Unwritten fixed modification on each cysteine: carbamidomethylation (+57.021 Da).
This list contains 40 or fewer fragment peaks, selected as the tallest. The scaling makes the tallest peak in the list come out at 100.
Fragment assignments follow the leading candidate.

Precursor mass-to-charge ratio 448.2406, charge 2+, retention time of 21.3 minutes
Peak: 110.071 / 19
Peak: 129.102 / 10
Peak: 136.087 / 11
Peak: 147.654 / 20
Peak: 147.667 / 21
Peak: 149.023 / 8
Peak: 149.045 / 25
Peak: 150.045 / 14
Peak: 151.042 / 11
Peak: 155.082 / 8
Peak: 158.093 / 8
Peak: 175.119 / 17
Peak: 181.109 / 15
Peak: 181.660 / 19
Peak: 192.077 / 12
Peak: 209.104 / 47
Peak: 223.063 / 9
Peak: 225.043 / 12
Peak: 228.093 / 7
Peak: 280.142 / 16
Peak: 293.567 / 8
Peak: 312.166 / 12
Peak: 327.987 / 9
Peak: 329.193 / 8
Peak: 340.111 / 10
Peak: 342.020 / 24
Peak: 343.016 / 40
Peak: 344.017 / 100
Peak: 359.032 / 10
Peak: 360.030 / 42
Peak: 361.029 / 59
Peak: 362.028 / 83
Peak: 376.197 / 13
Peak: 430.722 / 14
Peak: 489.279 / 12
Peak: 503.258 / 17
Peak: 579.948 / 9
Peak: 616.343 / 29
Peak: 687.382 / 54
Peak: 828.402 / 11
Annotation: 175.12 y_1 +R, 329.19 y_3 +PG, 503.26 y_5 +SS, 616.34 y_6 +L, 687.38 y_7 +A, 209.10 b_2 +AH, 280.14 b_3 +A, 158.09 y_1-NH3, 312.17 y_3-NH3, 181.11 a_2, 110.07 H immonium
Call: AHALSSPGR
Certainty: secure
Not ruled out: none in contention
Mods: none | Intensity explained: 28% | Backbone bonds with an ion: 5 of 8 | Protein: Conserved protein (Rv1194c, O05296) | Position in protein: 406-414 | Observed mass: 894.467 Da | Order not shown by the fragments: A1-H2, P7-G8

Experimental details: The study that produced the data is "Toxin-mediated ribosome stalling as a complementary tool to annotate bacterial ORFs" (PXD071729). Sample source (organism): Mycobacterium tuberculosis H37Rv. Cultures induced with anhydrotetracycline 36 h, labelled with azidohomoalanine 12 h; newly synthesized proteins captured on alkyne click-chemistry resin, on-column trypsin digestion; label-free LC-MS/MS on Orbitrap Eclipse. Digestion was done with trypsin. Spectra from Orbitrap Eclipse.